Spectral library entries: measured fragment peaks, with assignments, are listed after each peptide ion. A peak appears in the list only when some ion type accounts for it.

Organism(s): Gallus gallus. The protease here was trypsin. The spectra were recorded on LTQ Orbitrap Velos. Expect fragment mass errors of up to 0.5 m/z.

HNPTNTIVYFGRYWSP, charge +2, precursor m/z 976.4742
- [760.6,7] "b7-H2O"
- [765.4,22] "y6"
- [778.6,15] "b7"
- [851.1,9] "y14++"
- [875.7,42] "b14++"
- [877.4,18] "b8"
- [912.5,23] "y7"
- [919.2,100] "b15++"
- [1040.5,12] "b9"
- [1041.5,7] "b9 isotope"
- [1057.5,8] "y8-H2O"
- [1058.5,15] "y8-NH3"
- [1059.6,10] "y8-NH3 isotope"
- [1075.6,40] "y8"
- [1156.5,7] "y9-H2O"
- [1157.6,9] "y9-NH3"
- [1174.6,33] "y9"
- [1175.7,14] "y9 isotope"
- [1187.5,11] "b10"
- [1287.7,8] "y10"
- [1388.8,8] "y11"
- [1585.7,7] "y13-H2O"
- [1682.9,7] "y14-H2O"
- [1700.9,92] "y14"
- [1702.1,75] "y14 isotope"
Posterior probability: 0.99